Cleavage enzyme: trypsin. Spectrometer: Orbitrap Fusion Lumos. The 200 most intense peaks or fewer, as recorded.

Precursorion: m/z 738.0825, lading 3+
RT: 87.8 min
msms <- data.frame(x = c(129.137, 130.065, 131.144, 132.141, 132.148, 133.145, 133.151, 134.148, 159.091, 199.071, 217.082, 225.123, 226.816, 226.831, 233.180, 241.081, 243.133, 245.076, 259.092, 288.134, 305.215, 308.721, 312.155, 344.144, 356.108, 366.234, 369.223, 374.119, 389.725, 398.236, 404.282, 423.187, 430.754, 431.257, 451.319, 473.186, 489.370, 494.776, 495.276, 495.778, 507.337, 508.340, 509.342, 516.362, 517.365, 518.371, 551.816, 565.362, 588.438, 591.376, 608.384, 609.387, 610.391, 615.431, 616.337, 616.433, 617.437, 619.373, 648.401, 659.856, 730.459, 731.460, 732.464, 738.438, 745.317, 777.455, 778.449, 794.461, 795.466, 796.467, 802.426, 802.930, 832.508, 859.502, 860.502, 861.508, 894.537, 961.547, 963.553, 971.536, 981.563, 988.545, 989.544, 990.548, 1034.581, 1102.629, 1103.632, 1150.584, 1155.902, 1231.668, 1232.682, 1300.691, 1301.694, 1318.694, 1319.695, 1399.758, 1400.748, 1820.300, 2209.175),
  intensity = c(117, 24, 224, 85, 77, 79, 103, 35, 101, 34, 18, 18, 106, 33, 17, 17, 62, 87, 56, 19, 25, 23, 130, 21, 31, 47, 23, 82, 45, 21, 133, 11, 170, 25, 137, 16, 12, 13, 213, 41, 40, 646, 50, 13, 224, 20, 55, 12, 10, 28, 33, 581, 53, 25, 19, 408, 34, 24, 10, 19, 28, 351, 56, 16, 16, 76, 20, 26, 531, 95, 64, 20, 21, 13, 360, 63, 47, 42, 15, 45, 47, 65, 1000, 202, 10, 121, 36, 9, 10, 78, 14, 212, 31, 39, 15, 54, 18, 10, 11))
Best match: [TMTpro]-VIVDEELESVWTGK[TMTpro]
Confidence: almost certain
Calculated monoisotopic mass: 2211.2284 Da | Precursor error: -1.2 ppm | Matched intensity: 83% | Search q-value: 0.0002 | Precursor neutral mass: 2211.226 Da | Residues the ladder does not order: none
Peak identities: 129.137 reporter | 131.144 reporter | 132.141 reporter | 132.148 reporter | 133.145 reporter | 133.151 reporter | 134.148 reporter | 159.091 Imm-W | 199.071 internal ES-H2O | 217.082 internal ES | 225.123 internal EL-H2O | 241.081 internal EE-H2O | 243.133 internal EL | 245.076 internal DE | 259.092 internal EE | 288.134 internal WT | 305.215 cleaved tag | 344.144 internal VDE | 356.108 internal DEE-H2O | 374.119 internal DEE | 389.725 y4-NH3²⁺ | 398.236 y4²⁺ | 404.282 b1 | 451.319 y1 | 473.186 internal VDEE | 489.370 a2 | 508.340 y2 | 509.342 y2 isotope | 517.365 b2 | 518.371 b2 isotope | 588.438 a3 | 591.376 y3-H2O | 609.387 y3 | 610.391 y3 isotope | 616.433 b3 | 617.437 b3 isotope | 731.460 b4 | 732.464 b4 isotope | 777.455 y4-H2O | 795.466 y4 | 796.467 y4 isotope | 832.508 a5 | 860.502 b5 | 861.508 b5 isotope | 894.537 y5 | 961.547 a6 | 963.553 y6-H2O | 971.536 b6-H2O | 981.563 y6 | 989.544 b6 | 990.548 b6 isotope | 1102.629 b7 | 1103.632 b7 isotope | 1231.668 b8 | 1232.682 b8 isotope | 1300.691 b9-H2O | 1301.694 b9-H2O isotope | 1318.694 b9 | 1319.695 b9 isotope | 1399.758 b10-H2O